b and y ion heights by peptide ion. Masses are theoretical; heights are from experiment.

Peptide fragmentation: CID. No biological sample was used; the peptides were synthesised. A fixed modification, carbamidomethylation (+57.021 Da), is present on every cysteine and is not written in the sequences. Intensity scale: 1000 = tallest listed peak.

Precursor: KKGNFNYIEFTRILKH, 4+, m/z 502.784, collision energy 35
(156.077 312) (y_1); (157.613 6) (b_3^2); (199.132 8) (y_3^2); (222.818 1) (y_5^3); (255.674 4) (y_4^2); (257.197 35) (b_2); (284.172 25) (y_2); (288.169 22) (b_5^2); (314.219 164) (b_3); (322.512 69) (b_8^3)
(333.724 5) (y_5^2); (345.190 86) (b_6^2); (348.538 13) (y_8^3); (365.526 7) (b_9^3); (384.248 27) (y_6^2); (386.233 187) (y_9^3); (397.256 17) (y_3); (426.722 238) (b_7^2); (428.262 62) (b_4); (440.587 159) (y_10^3)
(448.231 9) (b_11^3); (457.782 279) (y_7^2); (478.602 66) (y_11^3); (483.264 1000) (b_8^2); (500.265 1) (b_12^3); (510.340 37) (y_4); (522.303 797) (y_8^2); (537.960 36) (b_13^3); (547.785 152) (b_9^2); (565.639 9) (y_13^3)
(575.330 362) (b_5); (578.846 909) (y_9^2); (584.646 55) (y_14^3); (618.353 669) (b_15^3); (621.319 51) (b_10^2); (627.344 173) (y_15^3); (660.377 571) (y_10^2); (666.441 7) (y_5); (689.373 66) (b_6); (717.399 178) (y_11^2)
(749.894 32) (b_12^2); (767.489 8) (y_6); (806.436 96) (b_13^2); (847.954 3) (y_13^2); (852.436 53) (b_7); (862.978 788) (b_14^2); (876.465 5) (y_14^2); (914.557 10) (y_7); (965.520 12) (b_8); (1043.600 3) (y_8)
(1094.563 4) (b_9)

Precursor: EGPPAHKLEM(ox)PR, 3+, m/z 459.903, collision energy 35
(175.119 32) (y_1); (187.071 22) (b_2); (272.172 124) (y_2); (274.628 7) (y_4^2); (284.124 10) (b_3); (331.171 155) (y_5^2); (359.188 20) (b_7^2); (395.218 557) (y_6^2); (415.730 106) (b_8^2); (419.207 152) (y_3)
(452.214 49) (b_5); (463.747 557) (y_7^2); (480.251 41) (b_9^2); (499.266 1000) (y_8^2); (547.792 757) (y_9^2); (548.250 673) (y_4); (553.769 145) (b_10^2); (589.273 40) (b_6); (596.319 565) (y_10^2); (602.295 65) (b_11^2)
(624.830 130) (y_11^2); (661.334 210) (y_5); (717.368 10) (b_7); (789.429 15) (y_6); (830.452 2) (b_8)

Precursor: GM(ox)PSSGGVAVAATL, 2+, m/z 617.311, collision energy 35
(205.064 57) (b_2); (233.150 310) (y_2); (302.117 23) (b_3); (304.187 106) (y_3); (375.224 282) (y_4); (389.149 186) (b_4); (474.292 217) (y_5); (476.181 146) (b_5); (533.202 99) (b_6); (545.329 590) (y_6)
(590.224 169) (b_7); (644.398 64) (y_7); (689.292 568) (b_8); (701.419 74) (y_8); (758.441 164) (y_9); (760.329 262) (b_9); (845.473 253) (y_10); (859.398 1000) (b_10); (930.435 251) (b_11); (932.505 36) (y_11)
(1001.472 414) (b_12); (1029.557 81) (y_12); (1102.520 104) (b_13)

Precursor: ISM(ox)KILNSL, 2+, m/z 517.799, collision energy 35
(201.123 213) (b_2); (219.134 325) (y_2); (295.173 18) (b_5^2); (333.177 415) (y_3); (344.224 3) (y_6^2); (348.159 33) (b_3); (408.736 139) (b_7^2); (417.741 178) (y_7^2); (446.261 201) (y_4); (452.252 1000) (b_8^2)
(461.257 940) (y_8^2); (476.254 331) (b_4); (559.345 130) (y_5); (589.338 399) (b_5); (687.440 245) (y_6); (702.422 915) (b_6); (816.465 448) (b_7); (834.475 574) (y_7); (903.497 230) (b_8); (921.507 402) (y_8)

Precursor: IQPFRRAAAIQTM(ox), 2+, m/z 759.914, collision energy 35
(242.150 141) (b_2); (267.101 146) (y_2); (339.203 20) (b_3); (395.159 136) (y_3); (435.259 48) (b_7^2); (439.232 22) (y_8^2); (470.777 91) (b_8^2); (486.271 30) (b_4); (506.296 252) (b_9^2); (508.244 53) (y_4)
(517.282 56) (y_9^2); (562.838 378) (b_10^2); (579.281 60) (y_5); (590.816 104) (y_10^2); (626.867 633) (b_11^2); (639.343 496) (y_11^2); (642.372 198) (b_5); (650.318 92) (y_6); (677.391 1000) (b_12^2); (703.372 161) (y_12^2)
(721.355 189) (y_7); (798.473 228) (b_6); (869.510 96) (b_7); (877.456 163) (y_8); (940.548 78) (b_8); (1011.585 41) (b_9); (1033.557 16) (y_9); (1124.669 45) (b_10); (1252.727 14) (b_11); (1277.678 80) (y_11)
(1353.775 114) (b_12)

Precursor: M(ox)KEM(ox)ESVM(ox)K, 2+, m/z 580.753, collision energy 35
(276.138 579) (b_2); (294.148 983) (y_2); (341.133 483) (b_5^2); (405.180 207) (b_3); (434.183 459) (b_7^2); (443.188 357) (y_7^2); (480.249 586) (y_4); (507.701 1000) (b_8^2); (552.216 133) (b_4); (681.258 801) (b_5)
(756.327 281) (y_6); (768.290 510) (b_6); (867.359 926) (b_7); (885.369 796) (y_7); (1014.394 782) (b_8)

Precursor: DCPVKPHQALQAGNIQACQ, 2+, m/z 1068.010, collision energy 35
(307.107 52) (y_2); (373.118 22) (b_3); (378.144 56) (y_3); (472.186 198) (b_4); (506.203 196) (y_4); (517.248 2) (b_9^2); (573.790 4) (b_10^2); (600.281 25) (b_5); (619.287 116) (y_5); (637.819 12) (b_11^2)
(673.338 33) (b_12^2); (697.334 34) (b_6); (719.846 69) (y_13^2); (733.330 79) (y_6); (790.351 231) (y_7); (815.412 178) (b_15^2); (834.393 210) (b_7); (861.388 400) (y_8); (881.954 48) (y_16^2); (962.451 201) (b_8)
(989.447 347) (y_9); (1033.488 243) (b_9); (1102.531 181) (y_10); (1146.572 464) (b_10); (1173.568 179) (y_11); (1274.631 646) (b_11); (1301.627 174) (y_12); (1345.668 578) (b_12); (1402.690 165) (b_13); (1438.686 110) (y_13)
(1516.733 236) (b_14); (1535.738 1000) (y_14); (1629.817 612) (b_15); (1663.833 189) (y_15); (1757.875 142) (b_16); (1762.902 22) (y_16); (1828.912 140) (b_17); (1859.954 27) (y_17); (1988.943 2) (b_18)

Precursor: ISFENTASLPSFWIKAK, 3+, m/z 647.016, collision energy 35
(201.123 44) (b_2); (218.150 3) (y_2); (230.168 2) (y_4^2); (323.208 1) (y_5^2); (346.245 13) (y_3); (348.192 6) (b_3); (440.258 1) (y_7^2); (459.329 19) (y_4); (477.234 25) (b_4); (488.784 132) (y_8^2)
(545.326 50) (y_9^2); (588.842 49) (y_10^2); (591.277 26) (b_5); (624.361 127) (y_11^2); (674.885 62) (y_12^2); (692.325 18) (b_6); (731.906 285) (y_13^2); (763.362 26) (b_7); (792.477 21) (y_6); (796.428 318) (y_14^2)
(850.394 19) (b_8); (861.448 80) (b_15^2); (869.962 1000) (y_15^2); (879.509 18) (y_7); (896.967 26) (b_16^2); (913.478 914) (y_16^2); (963.478 18) (b_9); (976.561 92) (y_8); (1060.531 2) (b_10); (1089.646 7) (y_9)
(1147.563 4) (b_11); (1176.678 12) (y_10); (1247.715 3) (y_11); (1294.631 2) (b_12); (1348.762 1) (y_12); (1480.711 1) (b_13); (1591.848 1) (y_14); (1593.795 2) (b_14)

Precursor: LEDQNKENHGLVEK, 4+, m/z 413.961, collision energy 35
(147.113 16) (y_1); (228.134 2) (y_6^3); (243.134 88) (b_2); (266.149 1) (y_7^3); (273.168 4) (y_5^2); (276.155 5) (y_2); (309.163 1) (y_8^3); (341.698 14) (y_6^2); (351.861 3) (y_9^3); (358.161 35) (b_3)
(364.682 14) (b_6^2); (370.172 58) (b_9^3); (375.224 31) (y_3); (389.179 34) (b_10^3); (389.875 17) (y_10^3); (398.719 54) (y_7^2); (426.874 133) (b_11^3); (429.204 6) (b_7^2); (432.562 69) (y_11^3); (463.241 20) (y_8^2)
(470.904 1000) (y_12^3); (486.219 9) (b_4); (486.225 9) (b_8^2); (488.308 20) (y_4); (502.911 65) (b_13^3); (513.918 919) (y_13^3); (527.288 12) (y_9^2); (545.329 63) (y_5); (554.755 10) (b_9^2); (583.265 10) (b_10^2)
(584.309 29) (y_10^2); (600.262 3) (b_5); (639.807 26) (b_11^2); (648.339 8) (y_11^2); (682.388 6) (y_6); (689.341 42) (b_12^2); (705.852 1) (y_12^2); (728.357 1) (b_6); (753.863 1) (b_13^2); (796.431 1) (y_7)
(857.400 1) (b_7); (925.474 1) (y_8); (971.443 1) (b_8); (1165.523 1) (b_10)

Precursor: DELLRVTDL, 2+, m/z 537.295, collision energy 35
(245.077 243) (b_2); (247.129 112) (y_2); (302.177 8) (y_5^2); (314.177 12) (b_5^2); (348.177 73) (y_3); (358.161 160) (b_3); (414.235 112) (b_7^2); (415.261 90) (y_7^2); (447.245 86) (y_4); (471.245 1000) (b_4)
(471.748 1000) (b_8^2); (479.782 51) (y_8^2); (603.346 205) (y_5); (627.346 93) (b_5); (716.430 136) (y_6); (726.414 78) (b_6); (827.462 212) (b_7); (829.514 192) (y_7); (942.489 145) (b_8); (958.557 2) (y_8)